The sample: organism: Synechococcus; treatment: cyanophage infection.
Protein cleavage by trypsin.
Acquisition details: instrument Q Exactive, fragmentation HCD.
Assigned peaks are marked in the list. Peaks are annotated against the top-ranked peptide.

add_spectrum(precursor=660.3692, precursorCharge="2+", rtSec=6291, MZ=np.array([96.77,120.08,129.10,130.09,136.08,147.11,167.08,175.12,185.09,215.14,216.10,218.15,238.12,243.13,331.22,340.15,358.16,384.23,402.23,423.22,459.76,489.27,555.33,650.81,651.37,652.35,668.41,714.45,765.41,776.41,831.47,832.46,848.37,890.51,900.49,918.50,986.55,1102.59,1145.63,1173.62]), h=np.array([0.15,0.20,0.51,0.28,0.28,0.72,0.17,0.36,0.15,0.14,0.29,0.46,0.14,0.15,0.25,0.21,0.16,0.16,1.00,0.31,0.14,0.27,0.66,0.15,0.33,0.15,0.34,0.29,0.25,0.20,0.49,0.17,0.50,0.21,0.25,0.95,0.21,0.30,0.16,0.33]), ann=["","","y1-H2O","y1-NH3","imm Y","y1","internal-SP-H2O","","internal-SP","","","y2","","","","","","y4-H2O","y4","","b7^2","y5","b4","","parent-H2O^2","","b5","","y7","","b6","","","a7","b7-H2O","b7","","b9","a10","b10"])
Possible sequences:
1) [Carbamidomethyl]-RIIDIYSPSAK | weak
2) RIID[Carbamidomethyl]IYSPSAK | very weak
The peaks do not settle the modification site.